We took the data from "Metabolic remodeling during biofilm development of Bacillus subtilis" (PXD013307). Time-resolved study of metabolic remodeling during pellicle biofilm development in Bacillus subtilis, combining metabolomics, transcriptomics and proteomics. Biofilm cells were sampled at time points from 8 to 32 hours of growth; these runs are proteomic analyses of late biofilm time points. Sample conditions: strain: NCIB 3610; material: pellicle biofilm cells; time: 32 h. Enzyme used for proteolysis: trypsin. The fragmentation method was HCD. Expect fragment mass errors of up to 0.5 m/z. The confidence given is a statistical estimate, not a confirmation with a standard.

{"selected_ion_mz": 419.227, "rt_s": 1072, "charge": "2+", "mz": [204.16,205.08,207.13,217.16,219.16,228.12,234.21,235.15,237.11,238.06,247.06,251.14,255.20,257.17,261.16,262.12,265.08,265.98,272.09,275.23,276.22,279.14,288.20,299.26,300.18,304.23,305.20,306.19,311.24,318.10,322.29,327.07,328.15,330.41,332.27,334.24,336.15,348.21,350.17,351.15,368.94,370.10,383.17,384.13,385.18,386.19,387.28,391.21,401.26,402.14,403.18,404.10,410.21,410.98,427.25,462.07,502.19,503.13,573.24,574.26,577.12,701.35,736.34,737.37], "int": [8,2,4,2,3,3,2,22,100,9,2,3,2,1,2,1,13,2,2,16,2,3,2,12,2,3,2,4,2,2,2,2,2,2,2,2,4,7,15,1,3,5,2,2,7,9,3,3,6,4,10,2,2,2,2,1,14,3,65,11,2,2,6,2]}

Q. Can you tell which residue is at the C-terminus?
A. K, lysine.

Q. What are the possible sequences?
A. TYAVQAGK, 0.99

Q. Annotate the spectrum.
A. y2 at 204.16 | a2 at 237.11 | b2 at 265.08 | y3 at 275.23 | b3 at 336.15 | y4-H2O at 385.18 | y4-NH3 at 386.19 | y4-NH3 isotope at 387.28 | y4 at 403.18 | y4 isotope at 404.10 | y5 at 502.19 | y5 isotope at 503.13 | y6 at 573.24 | y6 isotope at 574.26 | y7 at 736.34 | y7 isotope at 737.37

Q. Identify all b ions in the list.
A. b2 and b3.

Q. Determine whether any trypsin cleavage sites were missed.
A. No, none.

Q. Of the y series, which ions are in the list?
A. y2, y3, y4, y5, y6 and y7.

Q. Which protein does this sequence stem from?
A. Stage II sporulation protein B (spoIIB, P37575), residues 180 to 187.